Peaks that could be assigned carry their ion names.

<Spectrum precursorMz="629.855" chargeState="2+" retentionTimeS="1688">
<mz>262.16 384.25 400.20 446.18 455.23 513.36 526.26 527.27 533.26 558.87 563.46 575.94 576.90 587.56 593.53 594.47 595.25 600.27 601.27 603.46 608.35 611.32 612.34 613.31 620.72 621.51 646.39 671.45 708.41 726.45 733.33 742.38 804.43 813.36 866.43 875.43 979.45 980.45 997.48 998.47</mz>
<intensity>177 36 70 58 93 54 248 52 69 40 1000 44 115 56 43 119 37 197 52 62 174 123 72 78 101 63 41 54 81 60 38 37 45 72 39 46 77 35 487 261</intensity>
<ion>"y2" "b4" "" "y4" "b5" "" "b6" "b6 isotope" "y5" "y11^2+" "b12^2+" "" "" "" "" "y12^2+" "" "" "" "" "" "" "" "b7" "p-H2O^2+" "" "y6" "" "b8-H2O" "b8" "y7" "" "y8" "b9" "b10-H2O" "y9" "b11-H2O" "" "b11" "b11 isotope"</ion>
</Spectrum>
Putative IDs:
  AAQIAASISALKD (99%)
Formula: C54H95N15O19; Theoretical neutral mass: 1257.6929 Da; Matched intensity: 72%; Cleavages seen: 10 of 12; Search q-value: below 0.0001; Precursor neutral mass: 1257.695 Da; Residues the ladder does not order: Q3-I4, A10-L11

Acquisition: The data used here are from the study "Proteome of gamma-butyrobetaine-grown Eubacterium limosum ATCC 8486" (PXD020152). Taxonomy: Eubacterium limosum. Conditions of this sample: strain: ATCC 8486; genome: CP019962.1; material: cells; treatment: gamma-butyrobetaine as growth substrate; dose: 50 mM; medium: defined anaerobic low salt medium. Protease used: trypsin. Instrument for these spectra: Orbitrap Fusion. Fragment tolerance: 0.5 m/z.